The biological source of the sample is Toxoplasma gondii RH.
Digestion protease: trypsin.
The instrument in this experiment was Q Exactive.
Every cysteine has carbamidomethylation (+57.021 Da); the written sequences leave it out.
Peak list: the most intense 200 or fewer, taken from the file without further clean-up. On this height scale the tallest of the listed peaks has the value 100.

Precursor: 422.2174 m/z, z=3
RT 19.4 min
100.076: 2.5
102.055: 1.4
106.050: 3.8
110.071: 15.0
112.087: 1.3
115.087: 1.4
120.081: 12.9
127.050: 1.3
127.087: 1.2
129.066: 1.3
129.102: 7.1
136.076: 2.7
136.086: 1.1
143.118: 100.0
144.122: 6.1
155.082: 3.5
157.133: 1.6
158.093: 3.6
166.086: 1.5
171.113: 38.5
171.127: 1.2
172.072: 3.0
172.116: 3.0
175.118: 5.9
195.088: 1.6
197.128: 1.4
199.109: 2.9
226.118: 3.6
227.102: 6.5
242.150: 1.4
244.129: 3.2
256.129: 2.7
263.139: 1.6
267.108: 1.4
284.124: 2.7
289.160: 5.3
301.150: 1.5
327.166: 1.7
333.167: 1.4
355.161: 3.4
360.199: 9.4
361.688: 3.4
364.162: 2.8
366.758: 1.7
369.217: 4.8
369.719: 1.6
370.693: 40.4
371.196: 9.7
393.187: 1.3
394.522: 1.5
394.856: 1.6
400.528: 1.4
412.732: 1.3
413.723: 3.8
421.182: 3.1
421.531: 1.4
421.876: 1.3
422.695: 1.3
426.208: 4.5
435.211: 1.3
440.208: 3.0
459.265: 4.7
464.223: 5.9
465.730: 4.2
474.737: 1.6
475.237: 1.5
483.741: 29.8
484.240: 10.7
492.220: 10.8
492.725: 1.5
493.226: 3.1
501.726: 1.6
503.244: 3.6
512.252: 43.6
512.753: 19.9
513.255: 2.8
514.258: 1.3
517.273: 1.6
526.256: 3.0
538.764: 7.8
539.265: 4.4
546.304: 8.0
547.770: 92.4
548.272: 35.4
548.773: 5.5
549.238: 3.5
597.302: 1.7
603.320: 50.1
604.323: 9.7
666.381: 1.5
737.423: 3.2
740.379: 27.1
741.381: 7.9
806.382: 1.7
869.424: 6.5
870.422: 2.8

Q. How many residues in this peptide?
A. Residues: 14.

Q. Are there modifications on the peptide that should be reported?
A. No.

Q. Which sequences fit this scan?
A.
#1 AVAGPEHGSVAGGR (prob. 99%)

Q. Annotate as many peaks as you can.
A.
Imm-E	102.055
Imm-H	110.071
Imm-R-NH3	112.087
int GP-CO	127.087
int AG	129.066
a2	143.118
a2 M+1	144.122
int GP	155.082
y1-NH3	158.093
b2	171.113
b2 M+1	172.116
y1	175.118
int HG	195.088
int PE-CO	199.109
int AGP	226.118
int PE	227.102
b3	242.150
int GSV	244.129
int EH	267.108
int GPE	284.124
y3	289.160
int AGPE	355.161
y4	360.199
y8-H2O²⁺	361.688
int PEH	364.162
y8²⁺	370.693
y8²⁺ M+1	371.196
int GPEH	421.182
y9-H2O²⁺	426.208
y9²⁺	435.211
y5	459.265
y10-H2O²⁺	474.737
y10-H2O²⁺ M+1	475.237
y10²⁺	483.741
y10²⁺ M+1	484.240
y11-H2O²⁺	503.244
y11²⁺	512.252
y11²⁺ M+1	512.753
y11²⁺ M+2	513.255
y12-H2O²⁺	538.764
y12-H2O²⁺ M+1	539.265
y6	546.304
y12²⁺	547.770
y12²⁺ M+1	548.272
y12²⁺ M+2	548.773
y13²⁺	597.302
y7	603.320
y7 M+1	604.323
y8	740.379
y8 M+1	741.381
b9	806.382
y9	869.424
y9 M+1	870.422

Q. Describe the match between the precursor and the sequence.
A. The calculated m/z equals 422.2179; accordingly, the error equals -1.3 ppm.